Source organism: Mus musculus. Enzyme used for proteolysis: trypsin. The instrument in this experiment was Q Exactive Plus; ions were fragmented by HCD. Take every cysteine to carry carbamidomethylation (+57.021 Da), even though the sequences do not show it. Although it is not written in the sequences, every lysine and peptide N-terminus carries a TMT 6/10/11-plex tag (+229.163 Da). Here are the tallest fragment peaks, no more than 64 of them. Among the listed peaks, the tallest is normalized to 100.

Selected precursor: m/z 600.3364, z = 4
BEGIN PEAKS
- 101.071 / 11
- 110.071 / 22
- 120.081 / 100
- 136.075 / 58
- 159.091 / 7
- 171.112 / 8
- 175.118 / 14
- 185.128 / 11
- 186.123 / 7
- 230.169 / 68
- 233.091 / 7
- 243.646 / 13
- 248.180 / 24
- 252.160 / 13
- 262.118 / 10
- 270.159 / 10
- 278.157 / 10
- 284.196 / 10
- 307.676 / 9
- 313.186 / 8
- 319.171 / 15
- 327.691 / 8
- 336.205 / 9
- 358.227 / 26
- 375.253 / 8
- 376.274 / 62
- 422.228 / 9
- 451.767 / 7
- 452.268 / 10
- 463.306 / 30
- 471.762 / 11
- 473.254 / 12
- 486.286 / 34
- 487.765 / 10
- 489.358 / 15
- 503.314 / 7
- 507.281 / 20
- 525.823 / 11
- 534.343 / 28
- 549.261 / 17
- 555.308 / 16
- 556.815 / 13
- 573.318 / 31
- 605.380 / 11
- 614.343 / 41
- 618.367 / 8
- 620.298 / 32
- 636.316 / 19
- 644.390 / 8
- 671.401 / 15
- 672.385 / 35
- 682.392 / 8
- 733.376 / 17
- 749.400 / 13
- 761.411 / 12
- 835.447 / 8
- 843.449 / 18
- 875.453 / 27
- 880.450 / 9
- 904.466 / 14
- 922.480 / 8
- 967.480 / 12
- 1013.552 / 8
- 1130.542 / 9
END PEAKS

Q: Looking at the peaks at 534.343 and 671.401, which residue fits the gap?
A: The residue matching the gap of 137.058 is histidine (H), residue mass 137.059.

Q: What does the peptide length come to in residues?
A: The peptide is 18 residues long.

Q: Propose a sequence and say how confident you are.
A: QQQFNVQALVAVGDHASK (very high)

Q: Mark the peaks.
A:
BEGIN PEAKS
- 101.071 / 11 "imm(Q)"
- 110.071 / 22 "imm(H)"
- 120.081 / 100 "imm(F)"
- 136.075 / 58 "?"
- 159.091 / 7 "?"
- 171.112 / 8 "internal VA"
- 175.118 / 14 "?"
- 185.128 / 11 "internal AL"
- 186.123 / 7 "?"
- 230.169 / 68 "cleaved tag"
- 233.091 / 7 "?"
- 243.646 / 13 "?"
- 248.180 / 24 "?"
- 252.160 / 13 "?"
- 262.118 / 10 "internal FN"
- 270.159 / 10 "?"
- 278.157 / 10 "?"
- 284.196 / 10 "internal ALV"
- 307.676 / 9 "?"
- 313.186 / 8 "internal QAL"
- 319.171 / 15 "?"
- 327.691 / 8 "y4-NH3^2"
- 336.205 / 9 "y4^2"
- 358.227 / 26 "b1"
- 375.253 / 8 "?"
- 376.274 / 62 "y1"
- 422.228 / 9 "y6^2"
- 451.767 / 7 "?"
- 452.268 / 10 "?"
- 463.306 / 30 "y2"
- 471.762 / 11 "y7^2"
- 473.254 / 12 "?"
- 486.286 / 34 "b2"
- 487.765 / 10 "?"
- 489.358 / 15 "?"
- 503.314 / 7 "?"
- 507.281 / 20 "y8^2"
- 525.823 / 11 "?"
- 534.343 / 28 "y3"
- 549.261 / 17 "?"
- 555.308 / 16 "?"
- 556.815 / 13 "y9^2"
- 573.318 / 31 "?"
- 605.380 / 11 "?"
- 614.343 / 41 "b3"
- 618.367 / 8 "?"
- 620.298 / 32 "?"
- 636.316 / 19 "?"
- 644.390 / 8 "?"
- 671.401 / 15 "y4"
- 672.385 / 35 "?"
- 682.392 / 8 "?"
- 733.376 / 17 "?"
- 749.400 / 13 "?"
- 761.411 / 12 "b4"
- 835.447 / 8 "?"
- 843.449 / 18 "y6"
- 875.453 / 27 "b5"
- 880.450 / 9 "?"
- 904.466 / 14 "?"
- 922.480 / 8 "?"
- 967.480 / 12 "?"
- 1013.552 / 8 "y8"
- 1130.542 / 9 "?"
END PEAKS

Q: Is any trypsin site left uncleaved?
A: Zero.

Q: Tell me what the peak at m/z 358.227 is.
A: The peak at m/z 358.227 is b1: the first residue (Q), charge 1+.

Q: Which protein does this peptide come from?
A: Aspartate--tRNA ligase, cytoplasmic (Dars1, Q922B2), residues 82 to 99.

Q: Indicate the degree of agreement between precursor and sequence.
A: Calc. m/z 600.3365, error -0.2 ppm.